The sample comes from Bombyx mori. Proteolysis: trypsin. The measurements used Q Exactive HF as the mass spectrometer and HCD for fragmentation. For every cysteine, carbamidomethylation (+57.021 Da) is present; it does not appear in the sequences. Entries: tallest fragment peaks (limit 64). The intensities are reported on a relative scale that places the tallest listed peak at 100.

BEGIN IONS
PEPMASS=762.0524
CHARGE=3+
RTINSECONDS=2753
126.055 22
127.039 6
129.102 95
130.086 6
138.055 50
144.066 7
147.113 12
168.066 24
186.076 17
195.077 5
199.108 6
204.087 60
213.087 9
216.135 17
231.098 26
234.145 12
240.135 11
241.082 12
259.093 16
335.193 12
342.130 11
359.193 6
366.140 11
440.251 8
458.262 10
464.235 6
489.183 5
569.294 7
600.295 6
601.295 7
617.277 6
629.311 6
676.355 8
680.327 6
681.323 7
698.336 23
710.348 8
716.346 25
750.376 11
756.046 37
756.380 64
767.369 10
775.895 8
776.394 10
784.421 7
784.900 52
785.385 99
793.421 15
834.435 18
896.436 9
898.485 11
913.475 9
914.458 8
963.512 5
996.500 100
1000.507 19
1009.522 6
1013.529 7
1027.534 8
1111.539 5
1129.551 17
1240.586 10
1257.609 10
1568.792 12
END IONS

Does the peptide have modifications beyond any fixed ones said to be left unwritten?
The answer is no.

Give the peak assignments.
ion	m/z
y1	147.11
y2	234.15
y3	335.19
y4	464.24
y5	601.30
y7	785.39
y8	913.48
y9	1000.51
y10	1129.55
y11	1257.61
y11++	629.31
y14	1568.79
y14++	784.90
y15++	834.44
y16++	898.49
y18++	1013.53
b2	259.09
b4	489.18
b5	617.28
b6	716.35
b9	1027.53
y1-H2O	129.10
y1-NH3	130.09
y2-H2O	216.14
y7-H2O	767.37
y10-H2O	1111.54
y11-NH3	1240.59
y14-H2O++	775.90
y14-NH3++	776.39
b2-H2O	241.08
b3-H2O	342.13
b6-H2O	698.34
b8-H2O	896.44
b9-H2O	1009.52
b10-H2O++	569.29
a2	231.10
precursor-H2O+++	756.05
precursor-NH3+++	756.38
internal PT	199.11
internal TEK	359.19
internal PTIQ	440.25
internal TEKV	458.26

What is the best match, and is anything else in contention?
EETEKVPTIQESKPSHETSK, probability 99%

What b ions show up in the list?
b2, b4, b5, b6 and b9.

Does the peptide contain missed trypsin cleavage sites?
Yes, 1: after K5.